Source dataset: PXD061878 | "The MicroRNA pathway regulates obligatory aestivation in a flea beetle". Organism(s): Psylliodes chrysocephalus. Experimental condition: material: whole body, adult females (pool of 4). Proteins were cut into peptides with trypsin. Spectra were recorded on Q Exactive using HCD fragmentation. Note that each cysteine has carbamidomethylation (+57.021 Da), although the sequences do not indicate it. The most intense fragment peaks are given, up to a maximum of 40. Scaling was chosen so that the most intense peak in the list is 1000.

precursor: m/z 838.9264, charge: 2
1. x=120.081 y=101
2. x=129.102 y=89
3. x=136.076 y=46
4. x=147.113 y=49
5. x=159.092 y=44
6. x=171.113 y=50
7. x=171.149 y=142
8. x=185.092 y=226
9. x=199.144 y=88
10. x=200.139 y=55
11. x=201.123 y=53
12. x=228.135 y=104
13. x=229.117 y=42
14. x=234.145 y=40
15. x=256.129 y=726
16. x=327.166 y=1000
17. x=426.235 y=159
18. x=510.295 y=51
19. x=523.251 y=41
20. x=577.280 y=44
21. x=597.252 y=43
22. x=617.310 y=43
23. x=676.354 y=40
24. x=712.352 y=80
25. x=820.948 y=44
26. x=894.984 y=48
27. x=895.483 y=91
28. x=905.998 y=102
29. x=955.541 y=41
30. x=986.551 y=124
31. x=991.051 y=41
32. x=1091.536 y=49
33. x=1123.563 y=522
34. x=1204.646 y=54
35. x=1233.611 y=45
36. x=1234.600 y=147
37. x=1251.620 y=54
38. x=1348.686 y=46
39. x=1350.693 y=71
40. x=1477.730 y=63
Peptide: [+42.0106]-AAAAVQPSNISDYLSK (firm)
PTMs: acetylation on the N-terminus; Chemical formula: C73H117N19O26; Calculated mass: 1675.8417 Da; Precursor mass error: -2.1 ppm; Share of listed intensity explained: 73%; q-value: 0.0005; Precursor neutral mass: 1675.838 Da; Order not fixed by the main ion series: A1-A2, P7-I10, S11-D12, Y13-L14
Marked peaks:
1. x=120.081 y=101 <?>
2. x=129.102 y=89 <y1-H2O>
3. x=136.076 y=46 <immonium Y>
4. x=147.113 y=49 <y1>
5. x=159.092 y=44 <?>
6. x=171.113 y=50 <int(AV)>
7. x=171.149 y=142 <?>
8. x=185.092 y=226 <b2>
9. x=199.144 y=88 <?>
10. x=200.139 y=55 <?>
11. x=201.123 y=53 <int(IS)>
12. x=228.135 y=104 <a3>
13. x=229.117 y=42 <?>
14. x=234.145 y=40 <y2>
15. x=256.129 y=726 <b3>
16. x=327.166 y=1000 <b4>
17. x=426.235 y=159 <b5>
18. x=510.295 y=51 <y4>
19. x=523.251 y=41 <?>
20. x=577.280 y=44 <?>
21. x=597.252 y=43 <?>
22. x=617.310 y=43 <y11-H2O²⁺>
23. x=676.354 y=40 <?>
24. x=712.352 y=80 <y6>
25. x=820.948 y=44 <?>
26. x=894.984 y=48 <?>
27. x=895.483 y=91 <?>
28. x=905.998 y=102 <?>
29. x=955.541 y=41 <?>
30. x=986.551 y=124 <?>
31. x=991.051 y=41 <?>
32. x=1091.536 y=49 <?>
33. x=1123.563 y=522 <y10>
34. x=1204.646 y=54 <?>
35. x=1233.611 y=45 <y11-H2O>
36. x=1234.600 y=147 <y11-NH3>
37. x=1251.620 y=54 <y11>
38. x=1348.686 y=46 <?>
39. x=1350.693 y=71 <y12>
40. x=1477.730 y=63 <?>